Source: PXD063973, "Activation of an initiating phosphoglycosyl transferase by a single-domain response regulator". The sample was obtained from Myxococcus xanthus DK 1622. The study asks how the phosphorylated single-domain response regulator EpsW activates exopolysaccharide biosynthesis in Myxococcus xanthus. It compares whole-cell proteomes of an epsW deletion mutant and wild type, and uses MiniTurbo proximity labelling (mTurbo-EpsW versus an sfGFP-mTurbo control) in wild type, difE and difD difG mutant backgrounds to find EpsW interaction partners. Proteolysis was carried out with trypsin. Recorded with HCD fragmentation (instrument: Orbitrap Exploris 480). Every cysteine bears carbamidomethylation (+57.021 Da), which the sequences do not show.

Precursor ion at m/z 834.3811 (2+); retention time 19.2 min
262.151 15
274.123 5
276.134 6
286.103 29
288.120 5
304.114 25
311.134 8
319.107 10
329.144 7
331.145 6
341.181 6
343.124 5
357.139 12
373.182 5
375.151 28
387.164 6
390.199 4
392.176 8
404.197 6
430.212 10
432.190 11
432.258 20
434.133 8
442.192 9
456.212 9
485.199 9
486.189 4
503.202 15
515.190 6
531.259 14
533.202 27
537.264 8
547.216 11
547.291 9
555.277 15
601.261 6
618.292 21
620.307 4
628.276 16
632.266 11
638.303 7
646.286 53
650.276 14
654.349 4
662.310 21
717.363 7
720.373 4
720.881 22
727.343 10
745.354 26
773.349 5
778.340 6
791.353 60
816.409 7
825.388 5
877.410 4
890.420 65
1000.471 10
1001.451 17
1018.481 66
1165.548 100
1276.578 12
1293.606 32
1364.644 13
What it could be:
1) SSEAQFQVEDDGISR	99%
Elemental formula: C68H106N20O29; Theoretical neutral mass: 1666.7435 Da; Intensity explained: 60%; Bond coverage: 9 of 14; Source protein: diguanylate cyclase (MXAN_5199, Q1D1X1); Position in protein: 56-70; Measured neutral mass: 1666.748 Da
Peak labels:
- y(10), 1165.548
- y(9), 1018.481
- y(8), 890.420
- y(7), 791.353
- y(11), 1293.606
- b(3)-H2O, 286.103
- b(4), 375.151
- b(3), 304.114
- y(6), 662.310
- y(4), 432.258
- y(9)-NH3, 1001.451
- y(2), 262.151
- b(6), 650.276
- y(12), 1364.644
- b(4)-H2O, 357.139
- y(11)-NH3, 1276.578
- b(6)-H2O, 632.266
- y(9)-H2O, 1000.471
- b(5)-H2O, 485.199
- EAQ-H2O internal, 311.134
- y(11)-H2O^2, 638.303
- EAQ internal, 329.144
- b(7), 778.340
- QF internal, 276.134
- y(7)-H2O, 773.349
- SEA internal, 288.120
- b(8), 877.410